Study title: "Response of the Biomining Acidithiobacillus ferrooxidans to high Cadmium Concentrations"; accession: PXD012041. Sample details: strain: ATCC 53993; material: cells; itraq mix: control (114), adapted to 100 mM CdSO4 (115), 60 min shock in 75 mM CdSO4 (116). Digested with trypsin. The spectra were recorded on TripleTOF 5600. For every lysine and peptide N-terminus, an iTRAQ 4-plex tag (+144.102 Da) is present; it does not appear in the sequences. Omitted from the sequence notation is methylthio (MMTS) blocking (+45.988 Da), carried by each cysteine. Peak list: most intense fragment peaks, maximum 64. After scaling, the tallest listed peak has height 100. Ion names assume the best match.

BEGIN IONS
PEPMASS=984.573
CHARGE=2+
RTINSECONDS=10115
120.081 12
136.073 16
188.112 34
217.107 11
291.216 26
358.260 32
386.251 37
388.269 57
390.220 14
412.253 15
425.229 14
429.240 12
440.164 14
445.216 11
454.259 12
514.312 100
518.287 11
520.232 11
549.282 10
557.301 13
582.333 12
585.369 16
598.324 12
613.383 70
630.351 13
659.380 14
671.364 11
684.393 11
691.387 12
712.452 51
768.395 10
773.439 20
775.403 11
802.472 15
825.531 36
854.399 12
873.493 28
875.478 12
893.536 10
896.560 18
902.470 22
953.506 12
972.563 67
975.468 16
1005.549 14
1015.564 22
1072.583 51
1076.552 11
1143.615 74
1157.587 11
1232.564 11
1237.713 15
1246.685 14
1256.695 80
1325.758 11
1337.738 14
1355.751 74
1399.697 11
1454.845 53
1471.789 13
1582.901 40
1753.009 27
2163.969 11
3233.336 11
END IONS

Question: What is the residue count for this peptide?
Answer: Residues: 19.

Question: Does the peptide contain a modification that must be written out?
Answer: No, there is none to report.

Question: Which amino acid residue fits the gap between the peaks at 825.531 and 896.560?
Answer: The gap is 71.029, which matches alanine (A), residue mass 71.037.

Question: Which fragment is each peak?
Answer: 659.38 y7; 773.44 y8 +N; 902.47 y9 +E; 1015.56 y10 +L; 1072.58 y11 +G; 1143.62 y12 +A; 1256.70 y13 +L; 1355.75 y14 +V; 1454.85 y15 +V; 1582.90 y16 +Q; 1753.01 y18 +GL; 386.25 b3 +AGL; 514.31 b4 +Q; 613.38 b5 +V; 712.45 b6 +V; 825.53 b7 +L; 896.56 b8 +A; 1337.74 y14-H2O; 358.26 a3

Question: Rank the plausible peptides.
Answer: AGLQVVLAGLENGLVTGGR
Estimated confidence: 99%
Other contenders: none in contention

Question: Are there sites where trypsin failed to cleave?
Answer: Missed sites: 0.